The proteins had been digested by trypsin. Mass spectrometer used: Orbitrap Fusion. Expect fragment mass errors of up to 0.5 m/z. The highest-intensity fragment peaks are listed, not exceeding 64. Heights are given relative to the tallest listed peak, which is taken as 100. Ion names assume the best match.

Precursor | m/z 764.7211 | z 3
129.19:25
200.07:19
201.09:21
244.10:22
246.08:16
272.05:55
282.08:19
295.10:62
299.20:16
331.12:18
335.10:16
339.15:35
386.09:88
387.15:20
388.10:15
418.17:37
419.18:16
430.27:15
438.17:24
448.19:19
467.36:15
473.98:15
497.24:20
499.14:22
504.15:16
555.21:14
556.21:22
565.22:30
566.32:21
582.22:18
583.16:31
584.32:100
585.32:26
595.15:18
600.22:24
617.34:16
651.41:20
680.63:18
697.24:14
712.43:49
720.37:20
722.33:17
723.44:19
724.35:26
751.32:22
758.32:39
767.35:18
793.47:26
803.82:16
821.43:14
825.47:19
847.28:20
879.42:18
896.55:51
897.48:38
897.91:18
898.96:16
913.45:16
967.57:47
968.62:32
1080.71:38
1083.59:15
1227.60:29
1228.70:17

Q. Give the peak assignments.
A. 584.32 y5 | 386.09 b3 | 272.05 b2 | 896.55 y8 | 712.43 y6 | 967.57 y9 | 1080.71 y10 | 968.62 y9 isotope | 583.16 b5-NH3 | 565.22 y15(3+) | 1227.60 y11 | 585.32 y5 isotope | 600.22 b5 | 244.10 y4(2+) or a2 | 499.14 b4 | 847.28 b7 | 387.15 b3 isotope | 825.47 y7 | 723.44 y13(2+) | 582.22 b5-H2O | 897.91 y16(2+) | 1228.70 y11 isotope | 246.08 y2

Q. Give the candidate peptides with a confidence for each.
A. [-17.0265]-QC[+57.0215]NLTSC[+57.0215]SMFLAALKPQLVK [very strong]

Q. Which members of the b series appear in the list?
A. b2, b3, b4, b5 and b7.

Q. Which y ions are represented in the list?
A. y2, y5, y6, y7, y8, y9, y10, y11, y13, y15 and y16.

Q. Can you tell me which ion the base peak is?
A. Identity of m/z 584.32: y5 - the last 5 residues (PQLVK), charge 1+.

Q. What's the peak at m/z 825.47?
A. At m/z 825.47: y7, corresponding to the last 7 residues (LKPQLVK), charge 1+.